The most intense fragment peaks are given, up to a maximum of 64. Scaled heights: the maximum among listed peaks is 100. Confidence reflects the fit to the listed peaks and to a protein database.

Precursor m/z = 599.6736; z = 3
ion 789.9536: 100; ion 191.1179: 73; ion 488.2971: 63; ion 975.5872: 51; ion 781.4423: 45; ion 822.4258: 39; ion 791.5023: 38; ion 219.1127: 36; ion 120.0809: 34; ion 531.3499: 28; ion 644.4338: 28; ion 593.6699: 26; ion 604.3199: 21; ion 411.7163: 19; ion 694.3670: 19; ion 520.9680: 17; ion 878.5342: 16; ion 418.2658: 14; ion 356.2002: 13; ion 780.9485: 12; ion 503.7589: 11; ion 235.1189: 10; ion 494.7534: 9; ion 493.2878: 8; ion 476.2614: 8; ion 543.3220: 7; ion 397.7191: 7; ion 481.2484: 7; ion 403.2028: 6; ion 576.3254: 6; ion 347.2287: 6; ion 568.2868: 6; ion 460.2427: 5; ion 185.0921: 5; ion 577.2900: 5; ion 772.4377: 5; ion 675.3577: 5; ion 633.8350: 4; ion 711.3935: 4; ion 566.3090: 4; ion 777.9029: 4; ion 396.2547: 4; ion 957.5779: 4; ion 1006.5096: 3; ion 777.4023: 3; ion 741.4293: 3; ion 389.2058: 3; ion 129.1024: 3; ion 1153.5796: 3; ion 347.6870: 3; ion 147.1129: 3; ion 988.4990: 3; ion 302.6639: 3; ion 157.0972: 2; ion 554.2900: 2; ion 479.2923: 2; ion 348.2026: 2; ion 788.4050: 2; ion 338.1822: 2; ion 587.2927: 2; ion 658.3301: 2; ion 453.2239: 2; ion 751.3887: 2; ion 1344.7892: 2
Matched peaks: y1 (147.11) | y3 (347.23) | y4 (418.27) | y5 (531.35) | y6 (644.43) | y7 (791.50) | y7++ (396.25) | y8 (878.53) | y9 (975.59) | y9++ (488.30) | y12 (1344.79) | y13++ (741.43) | y14++ (789.95) | b2 (219.11) | b4 (453.22) | b5 (566.31) | b6 (694.37) | b6++ (347.69) | b7 (822.43) | b7++ (411.72) | b8++ (460.24) | b9 (1006.51) | b9++ (503.76) | b10 (1153.58) | b10++ (577.29) | b11++ (633.84) | y1-H2O (129.10) | y9-H2O (957.58) | y9-H2O++ (479.29) | y10-H2O++ (543.32) | y14-H2O++ (780.95) | y14-NH3++ (781.44) | b7-NH3++ (403.20) | b9-H2O (988.50) | b9-H2O++ (494.75) | b10-H2O++ (568.29) | a2 (191.12) | precursor-H2O+++ (593.67) | PS-CO internal (157.10) | PS internal (185.09) | PH internal (235.12) | PHL internal (348.20) | PHLQ internal (476.26) | PHLQQ internal (604.32) | immonium F (120.08)
Putative IDs:
1) AFPHLQQPSFLLASLK, probability 99%
Elemental formula: C86H133N21O21
Precursor error: +0.3 ppm
Share of listed intensity explained: 89%
Bonds covered: 13 of 15

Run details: The sample: run type: standard. MS/MS fragmentation: HCD. The peptides are synthetic standards.